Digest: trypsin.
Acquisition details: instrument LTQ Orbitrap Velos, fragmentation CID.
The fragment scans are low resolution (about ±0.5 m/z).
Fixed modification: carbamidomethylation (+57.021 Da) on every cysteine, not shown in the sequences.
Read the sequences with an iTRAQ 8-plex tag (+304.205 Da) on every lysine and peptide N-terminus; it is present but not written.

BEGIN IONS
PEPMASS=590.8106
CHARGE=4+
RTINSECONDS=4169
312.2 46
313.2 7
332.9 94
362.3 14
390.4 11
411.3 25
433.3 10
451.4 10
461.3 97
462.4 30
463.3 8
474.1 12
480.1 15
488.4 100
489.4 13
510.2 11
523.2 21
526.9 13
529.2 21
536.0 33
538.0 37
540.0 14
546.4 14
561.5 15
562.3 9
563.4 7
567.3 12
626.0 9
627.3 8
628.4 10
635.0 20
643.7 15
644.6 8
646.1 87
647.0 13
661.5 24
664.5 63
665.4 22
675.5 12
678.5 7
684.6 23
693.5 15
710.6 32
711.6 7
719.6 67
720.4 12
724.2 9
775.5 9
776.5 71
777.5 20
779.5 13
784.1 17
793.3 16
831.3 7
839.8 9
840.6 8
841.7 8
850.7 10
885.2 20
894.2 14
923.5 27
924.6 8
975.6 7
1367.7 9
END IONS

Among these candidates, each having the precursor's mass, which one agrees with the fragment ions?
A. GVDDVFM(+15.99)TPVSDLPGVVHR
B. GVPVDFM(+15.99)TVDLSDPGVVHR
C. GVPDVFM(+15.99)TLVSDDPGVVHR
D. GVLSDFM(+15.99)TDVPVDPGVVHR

Final answer: D, GVLSDFM(+15.99)TDVPVDPGVVHR. How many b and y ions match? 10 for A, 11 for B, 12 for C and 23 for D.

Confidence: 99%
Fragment matches: y2 = 312.2, y6^2+ = 332.9, b1 = 362.3, y7^2+ = 390.4, y3 = 411.3, a2 = 433.3, b2 = 461.3, b2 iso1 = 462.4, y9^2+ = 488.4, y4 = 510.2, b7^2+ = 536.0, y10^2+ = 538.0, a3 = 546.4, y5 = 567.3, b9-H2O^2+ = 635.0, b9^2+ = 643.7, y12^2+ = 646.1, b4 = 661.5, y6 = 664.5, y6 iso1 = 665.4, b10-H2O^2+ = 684.6, b10^2+ = 693.5, y13-H2O^2+ = 710.6, y13^2+ = 719.6, b5 = 776.5, b5 iso1 = 777.5, y7 = 779.5, y14-H2O^2+ = 784.1, y14^2+ = 793.3, y15^2+ = 850.7, y16^2+ = 894.2, b6 = 923.5, b6 iso1 = 924.6, b10-H2O = 1367.7